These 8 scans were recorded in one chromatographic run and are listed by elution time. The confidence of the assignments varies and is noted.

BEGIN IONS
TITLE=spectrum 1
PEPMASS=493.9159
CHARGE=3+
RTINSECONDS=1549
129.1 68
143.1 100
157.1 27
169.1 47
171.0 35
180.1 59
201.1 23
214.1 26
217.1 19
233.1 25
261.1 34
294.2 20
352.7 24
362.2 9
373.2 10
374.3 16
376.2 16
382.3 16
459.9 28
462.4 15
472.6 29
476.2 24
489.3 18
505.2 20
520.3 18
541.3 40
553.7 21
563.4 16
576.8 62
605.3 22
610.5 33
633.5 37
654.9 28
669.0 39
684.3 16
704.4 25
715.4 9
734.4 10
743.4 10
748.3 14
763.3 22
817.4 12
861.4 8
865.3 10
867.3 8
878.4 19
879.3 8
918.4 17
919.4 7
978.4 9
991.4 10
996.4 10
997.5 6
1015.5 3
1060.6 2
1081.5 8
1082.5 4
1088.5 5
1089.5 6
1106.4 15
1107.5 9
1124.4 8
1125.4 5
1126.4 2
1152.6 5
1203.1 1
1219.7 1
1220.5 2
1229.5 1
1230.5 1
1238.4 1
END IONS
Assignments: y1-H2O+ at 129.1, y2-NH3+ at 217.1, a2+ at 233.1, b2+ at 261.1, y3+ at 362.2, y7-H2O++ at 373.2, b3+ at 374.3, y7++ at 382.3, y4+ at 476.2, b4+ at 489.3, y10++ at 553.7, y5+ at 605.3, y11++ at 610.5, y12++ at 684.3, y7+ at 763.3, y8-NH3+ at 861.4, y8+ at 878.4, y8+ isotope at 879.3, y9+ at 991.4, y10-H2O+ at 1088.5, y10-NH3+ at 1089.5, y10+ at 1106.4, y10+ isotope at 1107.5, y11+ at 1219.7
Best hit: IM[+15.9949]IDLDGTENKSK
Match confidence: 0.99
Elemental formula: C61H106N16O24S
Mass error: -1.9 ppm

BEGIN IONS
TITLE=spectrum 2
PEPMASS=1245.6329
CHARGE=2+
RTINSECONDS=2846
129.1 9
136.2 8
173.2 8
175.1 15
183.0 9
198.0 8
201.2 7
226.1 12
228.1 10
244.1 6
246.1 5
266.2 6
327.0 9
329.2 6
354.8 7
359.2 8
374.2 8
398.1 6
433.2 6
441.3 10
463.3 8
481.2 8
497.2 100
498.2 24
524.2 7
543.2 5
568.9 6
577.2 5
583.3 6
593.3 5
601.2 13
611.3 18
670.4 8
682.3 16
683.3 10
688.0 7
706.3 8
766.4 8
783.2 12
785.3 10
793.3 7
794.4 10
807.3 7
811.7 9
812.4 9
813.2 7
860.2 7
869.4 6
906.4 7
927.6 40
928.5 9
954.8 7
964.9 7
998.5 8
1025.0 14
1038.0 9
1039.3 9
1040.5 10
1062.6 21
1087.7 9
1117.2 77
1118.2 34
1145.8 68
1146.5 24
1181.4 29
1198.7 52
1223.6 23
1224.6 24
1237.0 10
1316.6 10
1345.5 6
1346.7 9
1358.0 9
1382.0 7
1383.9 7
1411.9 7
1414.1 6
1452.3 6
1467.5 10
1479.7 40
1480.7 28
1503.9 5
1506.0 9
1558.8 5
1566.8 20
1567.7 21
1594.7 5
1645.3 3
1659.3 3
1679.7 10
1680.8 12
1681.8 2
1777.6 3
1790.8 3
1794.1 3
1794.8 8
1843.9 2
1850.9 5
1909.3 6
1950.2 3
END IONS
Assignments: y1+ at 175.1, b2-H2O+ at 183.0, b2+ at 201.2, a4+ at 398.1, y4+ at 497.2, y4+ isotope at 498.2, y5-H2O+ at 593.3, y5+ at 611.3, a7+ at 670.4, y6+ at 682.3, b8-H2O+ at 793.3, b8-NH3+ at 794.4, b9-H2O+ at 906.4, y21++ at 1145.8, b13-H2O+ at 1346.7, y13+ at 1479.7, y13+ isotope at 1480.7, y14+ at 1566.8, y14+ isotope at 1567.7, y15+ at 1679.7, y15+ isotope at 1680.8, b17-H2O+ at 1790.8
Best hit: TVPQTNGLLSPQQSEEVANPPQR
Match confidence: 0.90
Elemental formula: C105H172N32O38
Mass error: +0.1 ppm

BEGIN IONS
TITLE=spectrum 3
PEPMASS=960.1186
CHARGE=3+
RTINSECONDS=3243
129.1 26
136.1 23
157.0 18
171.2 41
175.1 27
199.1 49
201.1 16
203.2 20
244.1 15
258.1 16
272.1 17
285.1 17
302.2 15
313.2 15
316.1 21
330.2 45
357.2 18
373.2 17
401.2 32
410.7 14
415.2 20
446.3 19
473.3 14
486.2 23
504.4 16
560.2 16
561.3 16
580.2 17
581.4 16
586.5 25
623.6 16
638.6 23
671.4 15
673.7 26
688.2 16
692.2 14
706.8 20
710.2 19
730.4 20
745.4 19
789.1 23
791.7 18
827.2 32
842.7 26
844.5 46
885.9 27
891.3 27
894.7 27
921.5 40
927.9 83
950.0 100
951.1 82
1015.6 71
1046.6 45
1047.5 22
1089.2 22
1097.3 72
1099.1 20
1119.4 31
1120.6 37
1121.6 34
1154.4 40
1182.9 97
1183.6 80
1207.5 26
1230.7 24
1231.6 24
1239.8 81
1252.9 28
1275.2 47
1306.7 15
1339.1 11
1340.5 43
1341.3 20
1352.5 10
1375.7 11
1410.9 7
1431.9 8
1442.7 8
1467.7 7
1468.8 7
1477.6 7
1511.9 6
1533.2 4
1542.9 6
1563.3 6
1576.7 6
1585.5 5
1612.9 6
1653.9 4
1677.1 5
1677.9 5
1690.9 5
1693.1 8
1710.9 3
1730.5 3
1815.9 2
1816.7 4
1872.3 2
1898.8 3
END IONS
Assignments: no assignments
Best hit: unassigned

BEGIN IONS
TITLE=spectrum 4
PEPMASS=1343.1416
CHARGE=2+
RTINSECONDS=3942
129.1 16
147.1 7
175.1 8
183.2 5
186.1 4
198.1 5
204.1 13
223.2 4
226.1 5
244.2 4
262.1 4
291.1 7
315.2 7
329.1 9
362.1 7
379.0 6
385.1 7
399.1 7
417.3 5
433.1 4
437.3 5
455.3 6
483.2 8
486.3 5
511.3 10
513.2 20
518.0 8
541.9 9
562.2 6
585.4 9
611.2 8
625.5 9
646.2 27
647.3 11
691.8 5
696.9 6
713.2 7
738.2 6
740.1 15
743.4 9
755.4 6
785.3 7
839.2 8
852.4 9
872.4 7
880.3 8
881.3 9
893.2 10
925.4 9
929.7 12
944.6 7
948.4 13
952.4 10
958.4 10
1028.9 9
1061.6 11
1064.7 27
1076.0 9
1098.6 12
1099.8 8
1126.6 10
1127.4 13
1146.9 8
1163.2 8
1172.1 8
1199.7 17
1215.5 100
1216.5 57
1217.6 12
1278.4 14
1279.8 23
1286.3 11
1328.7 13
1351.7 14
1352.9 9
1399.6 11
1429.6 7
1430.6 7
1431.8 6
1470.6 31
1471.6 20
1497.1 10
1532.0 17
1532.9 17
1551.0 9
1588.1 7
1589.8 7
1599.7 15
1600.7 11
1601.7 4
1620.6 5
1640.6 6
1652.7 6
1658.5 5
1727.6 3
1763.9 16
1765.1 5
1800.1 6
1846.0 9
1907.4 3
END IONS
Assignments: y1-H2O+ at 129.1, y1+ at 147.1, y2-H2O+ at 186.1, y2+ at 204.1, y3+ at 291.1, y4+ at 362.1, b4-H2O+ at 437.3, b4+ at 455.3, b6-H2O+ at 611.2, y9+ at 948.4, b9+ at 958.4, y20++ at 1028.9, y10+ at 1061.6, y12+ or b11+ at 1215.5, y13+ at 1328.7, y14+ at 1399.6, y15+ or b14+ at 1470.6, y16+ at 1599.7, y16+ isotope at 1600.7
Best hit: [-17.0265]-QLTESSEEAKEAAIPGLNEDEVASGK
Match confidence: 0.99
Elemental formula: C112H181N29O47
Mass error: +0.8 ppm

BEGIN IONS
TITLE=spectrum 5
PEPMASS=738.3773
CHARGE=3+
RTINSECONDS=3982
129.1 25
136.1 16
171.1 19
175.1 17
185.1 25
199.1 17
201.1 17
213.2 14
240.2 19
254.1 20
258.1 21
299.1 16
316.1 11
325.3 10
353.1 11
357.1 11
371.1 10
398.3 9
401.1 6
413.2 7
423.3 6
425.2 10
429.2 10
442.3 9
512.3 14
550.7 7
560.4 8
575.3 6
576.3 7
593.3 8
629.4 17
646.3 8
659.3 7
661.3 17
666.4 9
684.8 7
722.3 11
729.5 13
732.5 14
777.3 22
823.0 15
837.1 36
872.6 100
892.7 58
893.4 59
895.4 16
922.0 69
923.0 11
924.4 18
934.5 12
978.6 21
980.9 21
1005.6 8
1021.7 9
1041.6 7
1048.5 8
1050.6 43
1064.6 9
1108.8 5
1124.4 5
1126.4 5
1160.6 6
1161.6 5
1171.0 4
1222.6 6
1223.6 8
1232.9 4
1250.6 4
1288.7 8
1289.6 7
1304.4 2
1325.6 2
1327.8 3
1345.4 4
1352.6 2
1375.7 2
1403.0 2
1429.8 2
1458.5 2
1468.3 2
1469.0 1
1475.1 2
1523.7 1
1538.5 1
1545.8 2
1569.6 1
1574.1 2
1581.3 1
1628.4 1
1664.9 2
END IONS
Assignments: imm. Y at 136.1, b2+ at 171.1, y1+ at 175.1, b3-H2O+ at 240.2, b3+ at 258.1, b4-H2O+ at 353.1, y3-H2O+ at 357.1, b4+ at 371.1, a5+ at 442.3, y5+ at 575.3, y10++ at 629.4, y12++ at 722.3, parent-H2O+++ at 732.5, y14++ at 837.1, y15++ at 872.6, y16++ at 922.0, y17++ at 978.6, y19-H2O++ at 1041.6, y19++ at 1050.6
Best hit: IGSLVANDADSYRYLAESIR
Match confidence: 0.99
Elemental formula: C96H153N27O33
Mass error: -1.1 ppm

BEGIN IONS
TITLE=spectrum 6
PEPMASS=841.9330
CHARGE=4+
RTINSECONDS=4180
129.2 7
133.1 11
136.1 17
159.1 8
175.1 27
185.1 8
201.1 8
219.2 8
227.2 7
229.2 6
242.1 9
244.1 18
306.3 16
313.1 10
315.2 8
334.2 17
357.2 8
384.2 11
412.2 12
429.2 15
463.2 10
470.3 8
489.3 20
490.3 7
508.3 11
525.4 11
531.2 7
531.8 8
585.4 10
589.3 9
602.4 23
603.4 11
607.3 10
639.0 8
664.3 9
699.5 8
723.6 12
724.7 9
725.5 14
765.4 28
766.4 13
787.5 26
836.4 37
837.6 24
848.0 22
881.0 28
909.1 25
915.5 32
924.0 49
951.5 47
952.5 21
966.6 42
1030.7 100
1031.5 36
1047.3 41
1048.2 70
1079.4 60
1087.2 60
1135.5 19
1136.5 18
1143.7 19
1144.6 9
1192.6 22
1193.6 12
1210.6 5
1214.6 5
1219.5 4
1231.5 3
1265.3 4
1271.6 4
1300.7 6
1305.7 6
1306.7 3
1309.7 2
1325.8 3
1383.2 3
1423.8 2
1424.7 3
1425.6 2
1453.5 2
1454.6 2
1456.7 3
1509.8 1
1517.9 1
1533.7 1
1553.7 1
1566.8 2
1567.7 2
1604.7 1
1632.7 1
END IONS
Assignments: imm. Y at 136.1, imm. W at 159.1, y1+ at 175.1, a3+ at 242.1, y3-H2O+ at 357.2, y4+ at 489.3, b5+ at 508.3, b15+++ at 525.4, y5-NH3+ at 585.4, b6-H2O+ at 589.3, y5+ at 602.4, y5+ isotope at 603.4, b6+ at 607.3, b7+ at 664.3, b14++ at 723.6, y6+ at 765.4, y6+ isotope at 766.4, b15++ at 787.5, y7+ at 836.4, y7+ isotope at 837.6, b17++ at 909.1, y8+ at 951.5, y8+ isotope at 952.5, b18++ at 966.6, b19++ at 1030.7, y9+ at 1079.4, b20++ at 1087.2, b21++ at 1143.7, y10+ at 1192.6, y10+ isotope at 1193.6, b23++ at 1265.3, b24++ at 1300.7, y11+ at 1305.7, y11+ isotope at 1306.7
Best hit: AVVHTVGPVWRGGEQNEDQLLQDAYLNSLR
Match confidence: 0.99
Elemental formula: C147H230N44O47
Mass error: +2.0 ppm

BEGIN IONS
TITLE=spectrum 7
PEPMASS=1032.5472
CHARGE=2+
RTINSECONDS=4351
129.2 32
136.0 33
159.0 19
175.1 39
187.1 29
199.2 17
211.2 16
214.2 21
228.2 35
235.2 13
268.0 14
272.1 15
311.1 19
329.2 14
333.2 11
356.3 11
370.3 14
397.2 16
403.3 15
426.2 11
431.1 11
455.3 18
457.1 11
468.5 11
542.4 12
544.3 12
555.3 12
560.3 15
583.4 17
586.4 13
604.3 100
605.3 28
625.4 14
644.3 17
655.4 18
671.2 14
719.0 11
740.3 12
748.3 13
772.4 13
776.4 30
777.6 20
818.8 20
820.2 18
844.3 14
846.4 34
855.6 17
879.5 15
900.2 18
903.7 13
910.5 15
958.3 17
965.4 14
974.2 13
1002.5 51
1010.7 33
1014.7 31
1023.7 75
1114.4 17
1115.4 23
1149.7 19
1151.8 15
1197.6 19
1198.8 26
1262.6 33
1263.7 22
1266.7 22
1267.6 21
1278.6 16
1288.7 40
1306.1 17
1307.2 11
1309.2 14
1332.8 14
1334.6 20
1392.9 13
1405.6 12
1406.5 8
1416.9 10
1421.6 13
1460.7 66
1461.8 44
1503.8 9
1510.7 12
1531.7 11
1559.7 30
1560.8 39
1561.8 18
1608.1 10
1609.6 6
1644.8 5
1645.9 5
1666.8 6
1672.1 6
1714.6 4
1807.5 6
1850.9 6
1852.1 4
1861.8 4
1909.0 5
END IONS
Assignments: y1+ at 175.1, b2+ at 214.2, b3-NH3+ at 268.0, y3+ at 333.2, a4+ at 370.3, y4-NH3+ at 403.3, b5+ at 455.3, y6+ at 604.3, y6+ isotope at 605.3, b7+ at 655.4, y8+ at 776.4, y10+ at 1002.5, parent-H2O++ at 1023.7, y11+ at 1115.4, y12+ at 1262.6, y12+ isotope at 1263.7, b12+ at 1288.7, b14+ at 1460.7, b14+ isotope at 1461.8, a15+ at 1503.8, y14+ at 1510.7, b15+ at 1531.7, y15+ at 1609.6, b16+ at 1644.8, b16+ isotope at 1645.9, y16+ at 1666.8, y18+ at 1850.9, y18+ isotope at 1852.1
Best hit: GRALGVTFFLPEGDAISASR
Match confidence: 0.99
Elemental formula: C92H146N26O28
Mass error: -0.1 ppm

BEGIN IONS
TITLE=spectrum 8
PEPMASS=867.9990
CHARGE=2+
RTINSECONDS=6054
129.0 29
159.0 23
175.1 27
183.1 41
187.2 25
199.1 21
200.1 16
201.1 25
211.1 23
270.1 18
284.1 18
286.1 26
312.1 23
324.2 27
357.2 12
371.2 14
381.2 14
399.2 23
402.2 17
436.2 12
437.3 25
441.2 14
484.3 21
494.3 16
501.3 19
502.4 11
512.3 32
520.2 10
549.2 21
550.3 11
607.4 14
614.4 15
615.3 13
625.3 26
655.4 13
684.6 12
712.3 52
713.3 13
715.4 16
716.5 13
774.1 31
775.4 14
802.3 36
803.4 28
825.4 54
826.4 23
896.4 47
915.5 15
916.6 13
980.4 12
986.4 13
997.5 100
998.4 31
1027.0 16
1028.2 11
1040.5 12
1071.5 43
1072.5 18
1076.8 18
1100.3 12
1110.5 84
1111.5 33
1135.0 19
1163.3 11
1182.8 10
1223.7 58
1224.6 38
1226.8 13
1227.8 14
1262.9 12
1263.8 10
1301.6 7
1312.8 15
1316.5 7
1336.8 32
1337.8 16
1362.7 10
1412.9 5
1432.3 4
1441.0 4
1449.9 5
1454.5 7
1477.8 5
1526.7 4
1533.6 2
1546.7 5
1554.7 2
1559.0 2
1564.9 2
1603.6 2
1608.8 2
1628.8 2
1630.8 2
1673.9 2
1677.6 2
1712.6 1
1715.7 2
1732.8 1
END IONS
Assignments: y1+ at 175.1, b3+ at 286.1, y2+ at 312.1, a4+ at 371.2, b4-H2O+ at 381.2, b4+ at 399.2, y3+ at 441.2, a5+ at 484.3, b5-H2O+ at 494.3, b5+ at 512.3, b6-H2O+ at 607.4, b6+ at 625.3, y5+ at 655.4, y6+ at 712.3, y6+ isotope at 713.3, y14++ at 774.1, y7+ at 825.4, y7+ isotope at 826.4, y8+ at 896.4, y9+ at 997.5, y9+ isotope at 998.4, y10+ at 1110.5, y10+ isotope at 1111.5, y11+ at 1223.7, y11+ isotope at 1224.6, y12+ at 1336.8, y12+ isotope at 1337.8, y13+ at 1449.9
Best hit: GMPILLLTALGTIEHR
Match confidence: 0.98
Elemental formula: C78H135N21O21S
Mass error: -1.6 ppm

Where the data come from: enzyme=trypsin. Spectra were recorded on Orbitrap Fusion using HCD fragmentation. The fragment scans are low resolution (about ±0.5 m/z).